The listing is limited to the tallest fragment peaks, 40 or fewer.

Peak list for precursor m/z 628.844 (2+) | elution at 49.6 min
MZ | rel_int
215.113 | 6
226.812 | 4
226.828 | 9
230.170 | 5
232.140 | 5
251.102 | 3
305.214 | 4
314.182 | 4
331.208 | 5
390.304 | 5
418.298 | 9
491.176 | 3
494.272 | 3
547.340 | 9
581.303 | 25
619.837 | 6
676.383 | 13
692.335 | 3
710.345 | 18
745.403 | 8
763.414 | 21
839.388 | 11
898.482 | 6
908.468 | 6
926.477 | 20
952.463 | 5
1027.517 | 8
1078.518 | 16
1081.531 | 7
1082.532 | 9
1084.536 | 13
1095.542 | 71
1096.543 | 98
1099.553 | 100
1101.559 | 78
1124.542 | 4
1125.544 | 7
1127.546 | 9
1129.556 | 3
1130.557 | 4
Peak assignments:
mz,ion
581.303,y(5)+
763.414,b(4)+
926.477,b(5)+
710.345,y(6)+
676.383,b(3)+
839.388,y(7)+
547.340,b(2)+
418.298,b(1)+
745.403,b(4)-H2O+
898.482,a(5)+
908.468,b(5)-H2O+
619.837,prec-H2O++
215.113,y(2)-NH3+
331.208,y(3)+
232.140,y(2)+
390.304,a(1)+
305.214,cleaved tag
314.182,y(3)-NH3+
494.272,y(4)+
692.335,y(6)-H2O+
ID: [TMTpro]-LEESYVGR (confident, 99%)
Mods: a TMTpro tag on the N-terminus
Elemental formula: C49[13C]7H90N12[15N]2O18
Monoisotopic mass: 1255.6733 Da
Intensity explained: 29%
Backbone bonds with an ion: 6 of 7
Source protein: Ferrous iron transport protein B (feoB, Q6MLY6)
Location: 498-505

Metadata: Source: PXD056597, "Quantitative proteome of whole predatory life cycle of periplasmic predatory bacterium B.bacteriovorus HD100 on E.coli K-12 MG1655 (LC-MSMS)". Sample: Bdellovibrio bacteriovorus HD100. Sample conditions: strain: HD100 and K-12 MG1655; material: cell pellet; genotype: wild type; medium: Ca/HEPES buffer. The enzyme used for digestion was trypsin. These spectra were measured on Orbitrap Fusion Lumos.